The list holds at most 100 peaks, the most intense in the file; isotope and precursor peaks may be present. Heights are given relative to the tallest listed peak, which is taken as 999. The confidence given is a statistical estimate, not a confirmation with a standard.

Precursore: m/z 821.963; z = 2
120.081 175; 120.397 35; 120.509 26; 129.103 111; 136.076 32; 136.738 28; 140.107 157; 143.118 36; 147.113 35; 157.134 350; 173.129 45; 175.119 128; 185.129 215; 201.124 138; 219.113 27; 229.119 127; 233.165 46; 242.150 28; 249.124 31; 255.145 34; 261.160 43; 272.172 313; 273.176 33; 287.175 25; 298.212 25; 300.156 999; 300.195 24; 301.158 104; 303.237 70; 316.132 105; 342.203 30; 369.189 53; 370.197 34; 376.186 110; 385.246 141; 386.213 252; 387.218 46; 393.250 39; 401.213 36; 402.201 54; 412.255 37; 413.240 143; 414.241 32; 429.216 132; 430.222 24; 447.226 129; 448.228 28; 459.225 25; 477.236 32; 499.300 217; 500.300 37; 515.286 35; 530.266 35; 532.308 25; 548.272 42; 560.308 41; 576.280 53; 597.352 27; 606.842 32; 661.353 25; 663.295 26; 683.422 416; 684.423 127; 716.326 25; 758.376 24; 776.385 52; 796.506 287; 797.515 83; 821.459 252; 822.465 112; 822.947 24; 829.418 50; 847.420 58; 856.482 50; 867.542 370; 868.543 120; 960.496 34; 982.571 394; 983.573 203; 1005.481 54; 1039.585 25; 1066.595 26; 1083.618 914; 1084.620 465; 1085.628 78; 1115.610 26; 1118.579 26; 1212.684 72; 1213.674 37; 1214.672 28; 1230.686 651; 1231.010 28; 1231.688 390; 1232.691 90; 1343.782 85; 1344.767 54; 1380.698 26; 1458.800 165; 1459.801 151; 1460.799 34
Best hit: AIDLFTDAIK(prop)LNPR (0.90)
Molecular formula: C75H123N19O22
Monoisotopic mass: 1641.9090 Da
Backbone bonds with an ion: 12 of 13
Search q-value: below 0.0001
Neutral mass: 1641.911 Da
Order not fixed by the main ion series: A1-I2
Fragment ions: 120.081 is imm F | 157.134 is a2 | 175.119 is y1 | 185.129 is b2 | 201.124 is internal ID-CO | 229.119 is internal ID | 233.165 is internal LF-CO | 249.124 is internal FT | 255.145 is y2-NH3 | 261.160 is internal LF | 272.172 is y2 | 273.176 is y2 isotope | 298.212 is internal IK(prop) | 300.156 is b3 | 301.158 is b3 isotope | 342.203 is internal IDL | 369.189 is y3-NH3 | 376.186 is internal DLF | 385.246 is a4 | 386.213 is y3 | 387.218 is y3 isotope | 412.255 is internal K(prop)LN | 413.240 is b4 | 414.241 is b4 isotope | 477.236 is internal DLFT | 499.300 is y4 | 500.300 is y4 isotope | 560.308 is b5 | 606.842 is y10-H2O^2 | 661.353 is b6 | 683.422 is y5 | 684.423 is y5 isotope | 758.376 is b7-H2O | 776.385 is b7 | 796.506 is y6 | 797.515 is y6 isotope | 829.418 is b8-H2O | 847.420 is b8 | 867.542 is y7 | 868.543 is y7 isotope | 982.571 is y8 | 983.573 is y8 isotope | 1066.595 is y9-NH3 | 1083.618 is y9 | 1084.620 is y9 isotope | 1085.628 is y9 2nd isotope | 1212.684 is y10-H2O | 1230.686 is y10 | 1231.688 is y10 isotope | 1232.691 is y10 2nd isotope | 1343.782 is y11 | 1458.800 is y12 | 1459.801 is y12 isotope | 1460.799 is y12 2nd isotope

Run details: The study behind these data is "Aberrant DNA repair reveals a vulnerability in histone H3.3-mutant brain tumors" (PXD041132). Sample source (organism): Homo sapiens. Recorded for this sample: strain: U2OS; material: cells (histone gel bands from total extract). The protease here was trypsin. Spectra from Q Exactive HF, fragmentation method HCD.